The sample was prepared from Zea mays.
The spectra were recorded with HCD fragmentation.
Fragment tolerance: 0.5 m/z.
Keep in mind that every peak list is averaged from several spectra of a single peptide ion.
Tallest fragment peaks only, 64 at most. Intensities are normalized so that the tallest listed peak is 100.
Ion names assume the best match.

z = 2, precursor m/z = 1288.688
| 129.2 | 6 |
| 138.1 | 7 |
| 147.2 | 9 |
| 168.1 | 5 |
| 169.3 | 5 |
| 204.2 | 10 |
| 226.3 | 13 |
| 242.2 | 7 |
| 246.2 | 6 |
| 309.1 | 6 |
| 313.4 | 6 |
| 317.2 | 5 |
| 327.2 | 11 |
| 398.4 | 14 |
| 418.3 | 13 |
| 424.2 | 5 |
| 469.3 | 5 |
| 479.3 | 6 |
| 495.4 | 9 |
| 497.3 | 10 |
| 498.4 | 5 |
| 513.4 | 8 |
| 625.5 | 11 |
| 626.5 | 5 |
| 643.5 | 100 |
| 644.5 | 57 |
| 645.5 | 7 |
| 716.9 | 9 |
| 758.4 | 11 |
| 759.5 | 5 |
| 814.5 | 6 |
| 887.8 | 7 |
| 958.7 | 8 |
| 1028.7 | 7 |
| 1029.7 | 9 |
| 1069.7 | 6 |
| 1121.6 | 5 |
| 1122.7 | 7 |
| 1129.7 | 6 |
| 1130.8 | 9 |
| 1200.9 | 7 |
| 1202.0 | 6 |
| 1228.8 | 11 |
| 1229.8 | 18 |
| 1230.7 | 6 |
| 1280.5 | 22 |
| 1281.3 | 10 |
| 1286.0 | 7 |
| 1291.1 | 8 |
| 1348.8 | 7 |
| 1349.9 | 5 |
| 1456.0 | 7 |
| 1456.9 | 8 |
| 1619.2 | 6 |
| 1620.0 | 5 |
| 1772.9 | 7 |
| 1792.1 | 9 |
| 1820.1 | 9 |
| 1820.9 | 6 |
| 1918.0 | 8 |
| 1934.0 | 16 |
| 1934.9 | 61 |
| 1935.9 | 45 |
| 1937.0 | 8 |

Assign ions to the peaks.
147.2 y1 +K; 246.2 y2 +V; 317.2 y3 +A; 418.3 y4 +T; 643.5 y6 +PQ; 758.4 y7 +D; 958.7 y9 +TV; 1121.6 y10 +Y; 1348.8 y13 +GGL; 814.5 b7; 1028.7 b9 +TL; 1129.7 b10 +T; 1228.8 b11 +V; 1456.0 b14 +GGL; 1934.0 b18; 1130.8 b21²⁺ +PQT; 625.5 y6-H2O; 242.2 a2; 759.5 y7 13C; 1349.9 y13 13C

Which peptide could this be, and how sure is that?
{"RLSTNQNTLTVGGLYTVDPQTAVK": "99%"}